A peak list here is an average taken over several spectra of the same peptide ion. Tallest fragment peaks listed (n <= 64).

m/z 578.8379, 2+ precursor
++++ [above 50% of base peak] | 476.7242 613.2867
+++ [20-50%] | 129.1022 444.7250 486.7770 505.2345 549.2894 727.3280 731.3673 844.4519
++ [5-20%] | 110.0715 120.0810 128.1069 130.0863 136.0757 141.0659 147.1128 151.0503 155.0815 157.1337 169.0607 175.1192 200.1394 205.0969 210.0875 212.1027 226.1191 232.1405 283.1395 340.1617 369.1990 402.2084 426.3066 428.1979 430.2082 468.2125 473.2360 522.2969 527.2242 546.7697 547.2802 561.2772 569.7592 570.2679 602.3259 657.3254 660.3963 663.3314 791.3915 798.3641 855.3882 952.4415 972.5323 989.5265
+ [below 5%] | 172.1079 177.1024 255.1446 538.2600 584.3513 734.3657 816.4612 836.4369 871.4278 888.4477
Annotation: 175.1192 (y1), 602.3259 (y5), 731.3673 (y6), 844.4519 (y7), 486.7770 (y8^2), 522.2969 (y9^2), 426.3066 (b4), 157.1337 (a2)
Putative IDs: {"IAKLEAEQVR": "firm, 99%"}
PTMs: none
Monoisotopic mass: 1155.6612 Da
Share of listed intensity explained: 14%
Cleavages seen: 6 of 9
Order not shown by the fragments: A6-V9

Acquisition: The sample was sourced from Escherichia coli. For these spectra the fragmentation method was HCD.